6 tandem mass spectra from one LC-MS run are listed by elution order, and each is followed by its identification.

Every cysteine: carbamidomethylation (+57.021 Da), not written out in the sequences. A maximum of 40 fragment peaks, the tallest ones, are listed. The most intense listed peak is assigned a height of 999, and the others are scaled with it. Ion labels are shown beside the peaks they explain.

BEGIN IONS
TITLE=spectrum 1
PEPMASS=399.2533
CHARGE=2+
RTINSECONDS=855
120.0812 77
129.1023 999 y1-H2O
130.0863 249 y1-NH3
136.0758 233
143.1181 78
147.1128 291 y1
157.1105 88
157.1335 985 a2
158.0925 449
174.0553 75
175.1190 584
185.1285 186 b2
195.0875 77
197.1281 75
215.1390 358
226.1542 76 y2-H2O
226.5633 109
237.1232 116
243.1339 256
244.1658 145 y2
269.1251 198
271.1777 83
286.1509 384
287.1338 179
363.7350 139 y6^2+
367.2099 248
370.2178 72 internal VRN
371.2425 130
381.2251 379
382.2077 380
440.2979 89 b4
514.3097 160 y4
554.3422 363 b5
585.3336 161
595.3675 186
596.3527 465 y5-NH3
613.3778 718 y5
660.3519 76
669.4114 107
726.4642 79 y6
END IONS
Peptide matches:
1. AIVRNPK (almost certain)

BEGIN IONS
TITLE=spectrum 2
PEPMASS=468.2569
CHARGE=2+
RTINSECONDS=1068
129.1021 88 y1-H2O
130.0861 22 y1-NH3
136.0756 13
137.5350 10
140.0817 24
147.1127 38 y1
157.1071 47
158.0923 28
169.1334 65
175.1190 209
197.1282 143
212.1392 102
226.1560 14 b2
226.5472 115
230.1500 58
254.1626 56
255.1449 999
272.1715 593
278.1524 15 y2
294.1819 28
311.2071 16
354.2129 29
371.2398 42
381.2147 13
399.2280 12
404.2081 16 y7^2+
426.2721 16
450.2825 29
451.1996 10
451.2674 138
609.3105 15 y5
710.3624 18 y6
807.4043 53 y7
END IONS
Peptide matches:
1. KPTTVMMK (highly likely)

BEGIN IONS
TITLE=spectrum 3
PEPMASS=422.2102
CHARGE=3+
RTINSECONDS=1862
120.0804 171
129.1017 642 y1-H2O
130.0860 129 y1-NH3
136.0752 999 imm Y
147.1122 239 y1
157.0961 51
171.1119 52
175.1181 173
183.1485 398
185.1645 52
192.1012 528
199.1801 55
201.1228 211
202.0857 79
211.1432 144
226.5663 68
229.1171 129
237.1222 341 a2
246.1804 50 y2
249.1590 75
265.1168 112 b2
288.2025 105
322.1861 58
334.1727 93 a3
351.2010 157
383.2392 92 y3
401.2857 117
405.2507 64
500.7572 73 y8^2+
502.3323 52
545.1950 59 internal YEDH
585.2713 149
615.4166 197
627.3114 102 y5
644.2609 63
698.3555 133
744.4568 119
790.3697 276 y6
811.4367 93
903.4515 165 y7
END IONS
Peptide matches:
1. YTPLYEDHVK (almost certain)

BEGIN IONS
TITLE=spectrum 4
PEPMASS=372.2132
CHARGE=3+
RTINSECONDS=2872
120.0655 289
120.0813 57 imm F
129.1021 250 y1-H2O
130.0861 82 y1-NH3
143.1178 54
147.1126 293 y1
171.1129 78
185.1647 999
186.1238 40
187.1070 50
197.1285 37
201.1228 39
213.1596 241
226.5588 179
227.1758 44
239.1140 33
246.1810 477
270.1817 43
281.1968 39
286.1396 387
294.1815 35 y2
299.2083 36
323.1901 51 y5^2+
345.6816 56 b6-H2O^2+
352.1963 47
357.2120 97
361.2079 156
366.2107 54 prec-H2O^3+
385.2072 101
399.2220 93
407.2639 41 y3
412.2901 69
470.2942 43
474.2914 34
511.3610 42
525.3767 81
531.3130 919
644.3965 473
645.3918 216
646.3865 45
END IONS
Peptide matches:
1. QELVTHLFK (highly likely)
Likely co-fragmented peptide: VLGIDVK (2+, m/z 372.24): b2 213.1596, y2 246.1810, b3 270.1817, y3 361.2079, y4 474.2914, y5 531.3130, y6 644.3965

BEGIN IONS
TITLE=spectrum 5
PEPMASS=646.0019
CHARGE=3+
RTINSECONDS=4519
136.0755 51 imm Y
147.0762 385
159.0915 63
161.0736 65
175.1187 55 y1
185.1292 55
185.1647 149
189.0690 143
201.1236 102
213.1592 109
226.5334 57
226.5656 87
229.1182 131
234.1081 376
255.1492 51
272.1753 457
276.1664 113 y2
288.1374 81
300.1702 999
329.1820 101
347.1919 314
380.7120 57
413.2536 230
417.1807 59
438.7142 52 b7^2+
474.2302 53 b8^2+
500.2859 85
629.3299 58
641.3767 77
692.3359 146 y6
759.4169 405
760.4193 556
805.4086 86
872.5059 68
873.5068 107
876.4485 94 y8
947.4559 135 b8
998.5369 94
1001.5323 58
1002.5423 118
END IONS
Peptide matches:
1. QREYVEAAIALGFPDTR (highly likely)
Likely co-fragmented peptide: GMVELPMGVTVR (2+, m/z 644.84): b2 189.0690, b3 288.1374, b4 417.1807, y7 759.4169, y8 872.5059

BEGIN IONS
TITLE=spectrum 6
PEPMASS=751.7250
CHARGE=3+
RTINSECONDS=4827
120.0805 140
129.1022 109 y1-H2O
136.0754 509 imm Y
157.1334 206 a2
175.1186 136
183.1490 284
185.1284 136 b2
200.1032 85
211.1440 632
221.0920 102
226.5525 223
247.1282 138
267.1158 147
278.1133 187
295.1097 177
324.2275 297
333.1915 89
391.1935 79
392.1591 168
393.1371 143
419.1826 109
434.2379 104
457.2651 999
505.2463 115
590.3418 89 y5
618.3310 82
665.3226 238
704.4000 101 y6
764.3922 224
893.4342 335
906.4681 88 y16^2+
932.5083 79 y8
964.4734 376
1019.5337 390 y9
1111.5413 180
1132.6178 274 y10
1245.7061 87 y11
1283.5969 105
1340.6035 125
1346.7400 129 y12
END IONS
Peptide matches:
1. LAQESSYQTLLSEVNSLKDK (highly likely)
Likely co-fragmented peptide: YGGDFAEVFVEDR (2+, m/z 752.34): y1 175.1186, b2 221.0920, b3 278.1133, b4 393.1371, y5 665.3226, y6 764.3922, y7 893.4342, y8 964.4734, y9 1111.5413, y12 1340.6035

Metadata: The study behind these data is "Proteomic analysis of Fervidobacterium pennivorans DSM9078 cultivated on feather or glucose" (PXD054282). The origin of the sample is Fervidobacterium pennivorans DSM 9078. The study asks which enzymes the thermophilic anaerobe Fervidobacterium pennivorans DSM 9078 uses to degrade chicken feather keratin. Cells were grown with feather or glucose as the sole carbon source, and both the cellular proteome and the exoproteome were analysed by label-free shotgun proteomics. Sample details: strain: DSM 9078; genome: CP003260. The peptides come from proteins digested with trypsin. Spectrometer: Orbitrap Exploris 480.